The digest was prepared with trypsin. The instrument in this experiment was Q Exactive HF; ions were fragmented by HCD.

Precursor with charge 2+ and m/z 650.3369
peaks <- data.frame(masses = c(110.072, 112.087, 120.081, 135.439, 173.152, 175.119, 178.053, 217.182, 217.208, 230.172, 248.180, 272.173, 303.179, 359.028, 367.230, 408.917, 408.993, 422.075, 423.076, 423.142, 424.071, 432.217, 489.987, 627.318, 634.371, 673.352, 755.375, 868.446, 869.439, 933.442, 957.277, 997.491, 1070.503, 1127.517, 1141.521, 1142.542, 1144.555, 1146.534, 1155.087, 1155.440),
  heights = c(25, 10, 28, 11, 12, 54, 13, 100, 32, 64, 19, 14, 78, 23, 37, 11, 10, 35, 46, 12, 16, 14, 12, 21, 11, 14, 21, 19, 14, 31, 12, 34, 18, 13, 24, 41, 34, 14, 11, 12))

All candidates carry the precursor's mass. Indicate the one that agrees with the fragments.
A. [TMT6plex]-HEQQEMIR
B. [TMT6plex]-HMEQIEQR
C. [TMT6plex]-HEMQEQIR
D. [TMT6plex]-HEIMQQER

Select B ([TMT6plex]-HMEQIEQR). Matches among the b and y ions: 3 for A, 10 for B, 6 for C and 5 for D.

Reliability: 0.99
Peak assignments: y2 at 303.179, whole tag at 230.172, y1 at 175.119, b1 at 367.230, b6 at 997.491, y7 at 933.442, immonium H at 110.072, b3 at 627.318, b4 at 755.375, b5 at 868.446, y5 at 673.352, y3 at 432.217, immonium R-17 at 112.087